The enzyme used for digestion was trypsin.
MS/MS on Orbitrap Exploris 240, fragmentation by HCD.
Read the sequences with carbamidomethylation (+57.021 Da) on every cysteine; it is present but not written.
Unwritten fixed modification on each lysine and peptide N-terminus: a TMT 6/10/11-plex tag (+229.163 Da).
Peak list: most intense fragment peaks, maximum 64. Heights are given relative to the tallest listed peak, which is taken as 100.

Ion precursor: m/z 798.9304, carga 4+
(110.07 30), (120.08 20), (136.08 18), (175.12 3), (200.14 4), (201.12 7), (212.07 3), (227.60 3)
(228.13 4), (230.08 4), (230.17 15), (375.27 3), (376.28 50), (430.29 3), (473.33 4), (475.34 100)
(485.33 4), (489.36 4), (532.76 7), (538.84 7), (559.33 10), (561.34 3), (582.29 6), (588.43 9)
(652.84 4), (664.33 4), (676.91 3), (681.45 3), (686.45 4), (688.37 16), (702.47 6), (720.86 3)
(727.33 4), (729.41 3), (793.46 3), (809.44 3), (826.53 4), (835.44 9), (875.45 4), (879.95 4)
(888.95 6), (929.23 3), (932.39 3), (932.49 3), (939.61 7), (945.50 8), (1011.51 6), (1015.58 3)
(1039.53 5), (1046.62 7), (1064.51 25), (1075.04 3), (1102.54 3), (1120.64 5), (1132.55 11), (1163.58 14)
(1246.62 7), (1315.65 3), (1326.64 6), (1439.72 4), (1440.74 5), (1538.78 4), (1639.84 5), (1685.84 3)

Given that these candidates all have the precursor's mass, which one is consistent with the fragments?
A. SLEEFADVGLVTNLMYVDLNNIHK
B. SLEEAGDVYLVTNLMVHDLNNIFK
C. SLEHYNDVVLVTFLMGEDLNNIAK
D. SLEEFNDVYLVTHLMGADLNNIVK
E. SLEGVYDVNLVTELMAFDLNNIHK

D, SLEEFNDVYLVTHLMGADLNNIVK. b and y ion matches: 5 for A, 4 for B, 3 for C, 19 for D and 3 for E.

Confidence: 0.99
Fragment annotation:
110.07,imm. H
120.08,imm. F
136.08,imm. Y
200.14,int. LN-CO
201.12,int. VT
228.13,int. LN
230.08,int. ND
230.17,cleaved tag
376.28,y1+
430.29,b2+
475.34,y2+
559.33,b3+
588.43,y3+
688.37,b4+
702.47,y4+
835.44,b5+
879.95,b13-H2O++
888.95,b13++
945.50,b14++
1039.53,b16++
1064.51,b7+
1075.04,b17++
1132.55,b18++
1163.58,b8+
1326.64,b9+
1439.72,b10+
1440.74,b10+ isotope
1538.78,b11+
1639.84,b12+